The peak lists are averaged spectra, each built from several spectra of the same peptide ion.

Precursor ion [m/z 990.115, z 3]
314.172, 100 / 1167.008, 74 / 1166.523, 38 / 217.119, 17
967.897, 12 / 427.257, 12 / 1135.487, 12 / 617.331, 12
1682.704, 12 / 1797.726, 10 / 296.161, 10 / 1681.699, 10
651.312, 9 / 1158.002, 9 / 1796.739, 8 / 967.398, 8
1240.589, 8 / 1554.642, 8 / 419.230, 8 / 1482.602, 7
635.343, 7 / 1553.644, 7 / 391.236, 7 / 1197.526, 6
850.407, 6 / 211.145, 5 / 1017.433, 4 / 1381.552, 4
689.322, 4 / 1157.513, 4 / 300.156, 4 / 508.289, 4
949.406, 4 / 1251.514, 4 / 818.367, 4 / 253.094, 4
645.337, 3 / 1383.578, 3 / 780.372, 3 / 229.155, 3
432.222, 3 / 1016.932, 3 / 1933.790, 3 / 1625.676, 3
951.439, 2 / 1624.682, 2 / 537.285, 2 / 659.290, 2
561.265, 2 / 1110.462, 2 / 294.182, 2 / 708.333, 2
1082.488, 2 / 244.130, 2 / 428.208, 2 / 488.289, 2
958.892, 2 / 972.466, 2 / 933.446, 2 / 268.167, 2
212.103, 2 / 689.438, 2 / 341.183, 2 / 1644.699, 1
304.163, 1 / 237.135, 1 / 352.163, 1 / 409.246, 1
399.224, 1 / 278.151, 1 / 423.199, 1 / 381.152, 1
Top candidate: TGVNHKIGEVHDGAATMDWMEQEQER [almost certain]
Mods: none; Chemical formula: C123H190N38O44S2; Matched intensity: 29%; Order not fixed by the main ion series: T1-E9, M17-D18, E25-R26
Annotated peaks:
- internal-AAT, 244.130
- internal-IGE, 300.156
- y2, 304.163
- internal-VHD, 352.163
- internal-HDGA, 381.152
- internal-IGEV, 399.224
- internal-GEVH, 423.199
- y3, 432.222
- y4, 561.265
- y5, 689.322
- y6, 818.367
- y7, 949.406
- y16-NH3²⁺, 958.892
- y16²⁺, 967.398
- y16²⁺ iso1, 967.897
- y17²⁺, 1016.932
- y17²⁺ iso1, 1017.433
- y8, 1135.487
- y20-NH3²⁺, 1158.002
- y10, 1381.552
- y11, 1482.602
- y12, 1553.644
- y12 iso1, 1554.642
- y13, 1624.682
- y13 iso1, 1625.676
- y14, 1681.699
- y14 iso1, 1682.704
- y15, 1796.739
- y15 iso1, 1797.726
- y16, 1933.790

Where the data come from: Taxon: Escherichia coli. The fragmentation method was HCD.